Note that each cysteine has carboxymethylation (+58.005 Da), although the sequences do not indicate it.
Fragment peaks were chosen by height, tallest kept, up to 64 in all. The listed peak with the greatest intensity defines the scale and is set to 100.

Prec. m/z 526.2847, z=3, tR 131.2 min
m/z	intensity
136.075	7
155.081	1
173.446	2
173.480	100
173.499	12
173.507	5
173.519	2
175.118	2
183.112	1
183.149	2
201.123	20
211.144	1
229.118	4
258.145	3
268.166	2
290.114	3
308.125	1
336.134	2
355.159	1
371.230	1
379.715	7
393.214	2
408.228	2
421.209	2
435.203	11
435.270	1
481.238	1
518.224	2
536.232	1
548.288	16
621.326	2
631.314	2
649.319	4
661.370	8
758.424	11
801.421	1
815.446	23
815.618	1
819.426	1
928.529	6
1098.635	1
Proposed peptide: DLYSGLIGPLIVCR (confidence 99%)
Chemical formula: C71H117N17O21S
Order not shown by the fragments: D1-L2, Y3-S4
Assigned peaks:
imm(Y) 136.075
int. GP 155.081
y1 175.118
int. PL-CO 183.149
a2 201.123
int. PL 211.144
b2 229.118
int. SGL 258.145
int. IGP 268.166
int. YSG-H2O 290.114
int. YSG 308.125
y2 336.134
int. SGLI 371.230
y6 2+ 379.715
y7 2+ 408.228
int. LYSG 421.209
y3 435.203
b5-H2O 518.224
b5 536.232
y4 548.288
a6 621.326
b6-H2O 631.314
b6 649.319
y5 661.370
y6 758.424
b8-H2O 801.421
y7 815.446
b8 819.426
y8 928.529
y10 1098.635

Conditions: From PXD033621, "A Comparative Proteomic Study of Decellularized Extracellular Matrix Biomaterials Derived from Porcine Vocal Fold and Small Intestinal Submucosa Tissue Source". Sample source (organism): Sus scrofa. Sample conditions: material: vocal fold; treatment: native (not decellularized). Proteolytic enzyme: trypsin. The instrument used was Orbitrap Fusion.